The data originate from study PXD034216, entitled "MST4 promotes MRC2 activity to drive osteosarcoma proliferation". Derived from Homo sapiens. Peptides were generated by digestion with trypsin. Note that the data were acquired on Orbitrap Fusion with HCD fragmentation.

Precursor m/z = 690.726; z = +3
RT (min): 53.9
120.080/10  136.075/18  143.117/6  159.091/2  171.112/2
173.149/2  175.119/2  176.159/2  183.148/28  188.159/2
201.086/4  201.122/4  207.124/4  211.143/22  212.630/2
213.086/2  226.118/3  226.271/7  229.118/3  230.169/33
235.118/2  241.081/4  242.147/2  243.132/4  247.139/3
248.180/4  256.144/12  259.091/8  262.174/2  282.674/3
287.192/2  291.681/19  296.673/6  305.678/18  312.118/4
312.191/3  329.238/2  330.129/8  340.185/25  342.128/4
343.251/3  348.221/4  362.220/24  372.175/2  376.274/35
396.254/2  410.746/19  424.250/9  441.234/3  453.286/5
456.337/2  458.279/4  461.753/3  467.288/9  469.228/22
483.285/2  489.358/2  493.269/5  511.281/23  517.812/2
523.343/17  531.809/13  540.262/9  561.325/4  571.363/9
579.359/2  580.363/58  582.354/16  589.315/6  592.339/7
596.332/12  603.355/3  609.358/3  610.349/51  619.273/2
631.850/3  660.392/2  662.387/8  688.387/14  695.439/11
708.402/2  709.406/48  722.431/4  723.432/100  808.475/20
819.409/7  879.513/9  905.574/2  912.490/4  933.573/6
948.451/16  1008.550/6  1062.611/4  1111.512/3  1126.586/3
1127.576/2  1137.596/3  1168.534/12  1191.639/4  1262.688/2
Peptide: [TMT6plex]-GHSVLPLEEAVEGFK[TMT6plex]
Match confidence: confident
Not ruled out: none found
Modified residues: a TMT 6/10/11-plex tag on the N-terminus and a TMT 6/10/11-plex tag on K15
Elemental formula: C89[13C]8H154N20[15N]2O27
Calculated mass: 2069.1563 Da
Bond coverage: 14 of 14
Source protein: Zinc finger protein RFP (TRIM27, P14373)
Location: 126-140
Protein's organism: Homo sapiens
Observed mass: 2069.156 Da
Residues the ladder does not order: none
What each peak is:
376.274 y_1
523.343 y_2
262.174 y_2²⁺
580.363 y_3
709.406 y_4
808.475 y_5
879.513 y_6
1008.550 y_7
1137.596 y_8
287.192 b_1
424.250 b_2
212.630 b_2²⁺
511.281 b_3
256.144 b_3²⁺
610.349 b_4
305.678 b_4²⁺
723.432 b_5
362.220 b_5²⁺
410.746 b_6²⁺
933.573 b_7
467.288 b_7²⁺
1062.611 b_8
531.809 b_8²⁺
596.332 b_9²⁺
1262.688 b_10
631.850 b_10²⁺
493.269 b_3-H2O
247.139 b_3-H2O²⁺
592.339 b_4-H2O
296.673 b_4-H2O²⁺
458.279 b_7-H2O²⁺
396.254 a_2
483.285 a_3
582.354 a_4
695.439 a_5
905.574 a_7
143.117 internal-AV-CO
171.112 internal-AV
183.148 internal-LP-CO
201.086 internal-EA
201.122 internal-VE-CO
211.143 internal-LP
229.118 internal-VE
241.081 internal-EE-H2O
243.132 internal-LE
259.091 internal-EE
312.118 internal-EEA-H2O
330.129 internal-EEA
340.185 internal-PLE
372.175 internal-LEE
469.228 internal-PLEE
540.262 internal-PLEEA
120.080 immonium F
230.169 intact tag